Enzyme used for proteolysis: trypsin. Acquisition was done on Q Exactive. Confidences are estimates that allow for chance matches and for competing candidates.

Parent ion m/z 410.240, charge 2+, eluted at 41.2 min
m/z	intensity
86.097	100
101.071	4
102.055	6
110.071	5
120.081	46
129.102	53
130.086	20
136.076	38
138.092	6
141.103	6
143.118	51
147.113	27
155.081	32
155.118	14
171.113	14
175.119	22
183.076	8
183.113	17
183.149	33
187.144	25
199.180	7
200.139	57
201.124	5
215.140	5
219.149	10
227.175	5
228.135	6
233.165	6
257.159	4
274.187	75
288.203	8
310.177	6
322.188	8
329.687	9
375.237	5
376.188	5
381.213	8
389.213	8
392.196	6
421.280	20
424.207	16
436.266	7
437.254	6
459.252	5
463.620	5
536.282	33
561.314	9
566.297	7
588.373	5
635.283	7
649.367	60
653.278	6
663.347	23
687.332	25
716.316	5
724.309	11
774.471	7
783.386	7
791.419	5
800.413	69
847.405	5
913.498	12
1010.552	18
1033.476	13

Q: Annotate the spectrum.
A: Imm-L/I = 86.097; Imm-F = 120.081; a2 = 143.118; b2 = 171.113; y1 = 175.119; y2-NH3 = 257.159; y2 = 274.187; internal-IFD = 376.188; y3 = 389.213; y4 = 536.282; y5 = 649.367

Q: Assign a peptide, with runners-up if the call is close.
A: AVIFDVR
Estimated confidence: fairly high

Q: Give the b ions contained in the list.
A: b2.

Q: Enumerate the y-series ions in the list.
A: y1, y2, y3, y4 and y5.